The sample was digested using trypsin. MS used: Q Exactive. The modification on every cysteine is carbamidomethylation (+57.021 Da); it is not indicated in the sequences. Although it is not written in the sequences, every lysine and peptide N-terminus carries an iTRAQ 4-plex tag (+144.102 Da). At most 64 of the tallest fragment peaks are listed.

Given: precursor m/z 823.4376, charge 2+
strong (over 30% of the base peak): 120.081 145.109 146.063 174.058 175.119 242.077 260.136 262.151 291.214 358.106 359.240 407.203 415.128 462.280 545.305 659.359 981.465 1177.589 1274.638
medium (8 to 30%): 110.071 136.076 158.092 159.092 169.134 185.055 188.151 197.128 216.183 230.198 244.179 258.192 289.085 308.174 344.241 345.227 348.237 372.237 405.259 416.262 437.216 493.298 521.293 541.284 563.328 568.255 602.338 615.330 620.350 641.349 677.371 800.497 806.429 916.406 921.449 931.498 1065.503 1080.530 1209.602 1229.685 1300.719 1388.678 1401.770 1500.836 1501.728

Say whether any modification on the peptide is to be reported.
Nope.

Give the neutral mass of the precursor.
1644.861 Da, obtained as 2 × (m/z − 1.00728).

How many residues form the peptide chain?
The peptide is 14 residues long.

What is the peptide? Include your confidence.
1. LNPPVSSFDADIAR [0.99]

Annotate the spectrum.
120.08 = F immonium, 145.11 = whole tag, 158.09 = y1-17, 175.12 = y1, 230.20 = a1, 258.19 = b1, 344.24 = a2, 359.24 = y3, 372.24 = b2, 545.31 = y5, 981.47 = y9, 1080.53 = y10, 1177.59 = y11, 1274.64 = y12, 1388.68 = y13

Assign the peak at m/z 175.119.
That's y1 at m/z 175.119, in other words the last residue (R), charge 1+.

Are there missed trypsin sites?
It has none.

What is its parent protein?
Dynein axonemal heavy chain 2 (Dnah2, P0C6F1), residues 1015 to 1028.

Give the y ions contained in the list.
y1, y3, y5, y9, y10, y11, y12 and y13.